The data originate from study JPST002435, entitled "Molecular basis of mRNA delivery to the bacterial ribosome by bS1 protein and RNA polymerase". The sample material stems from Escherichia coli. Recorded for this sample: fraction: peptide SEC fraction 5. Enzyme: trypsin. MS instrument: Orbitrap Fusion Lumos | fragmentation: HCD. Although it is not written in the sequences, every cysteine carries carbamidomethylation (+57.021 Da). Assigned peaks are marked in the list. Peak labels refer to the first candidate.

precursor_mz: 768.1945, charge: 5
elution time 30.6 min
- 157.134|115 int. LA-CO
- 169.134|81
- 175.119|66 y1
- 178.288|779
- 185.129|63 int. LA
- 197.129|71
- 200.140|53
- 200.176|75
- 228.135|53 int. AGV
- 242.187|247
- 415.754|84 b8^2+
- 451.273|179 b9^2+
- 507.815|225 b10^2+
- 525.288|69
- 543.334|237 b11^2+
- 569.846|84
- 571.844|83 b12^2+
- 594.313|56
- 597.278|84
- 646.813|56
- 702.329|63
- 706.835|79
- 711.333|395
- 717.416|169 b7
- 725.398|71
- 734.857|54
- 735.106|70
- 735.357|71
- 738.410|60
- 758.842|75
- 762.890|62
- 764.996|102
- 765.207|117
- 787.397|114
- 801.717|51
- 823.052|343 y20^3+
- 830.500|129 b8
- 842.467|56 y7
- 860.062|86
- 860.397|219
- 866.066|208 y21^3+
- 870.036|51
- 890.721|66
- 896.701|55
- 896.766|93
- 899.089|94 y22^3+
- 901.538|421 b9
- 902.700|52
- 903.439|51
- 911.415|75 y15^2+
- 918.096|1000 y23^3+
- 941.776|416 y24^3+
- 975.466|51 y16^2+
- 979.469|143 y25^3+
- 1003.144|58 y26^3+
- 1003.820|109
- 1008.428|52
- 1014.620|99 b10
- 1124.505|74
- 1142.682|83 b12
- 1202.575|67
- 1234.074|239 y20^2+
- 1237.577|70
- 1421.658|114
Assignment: KTSSLSILAIAGVEPYQEKPGEEYM[Oxidation]NE[Methyl]AQLAHFR 10% / KTSSLSILAIAGVEPYQEKPGE[Methyl]EYM[Oxidation]NEAQLAHFR 10% / KTSSLSILAIAGVEPYQEKPGEE[Methyl]YM[Oxidation]NEAQLAHFR 10% / anything else 70%
Same sequence; the site is what is uncertain.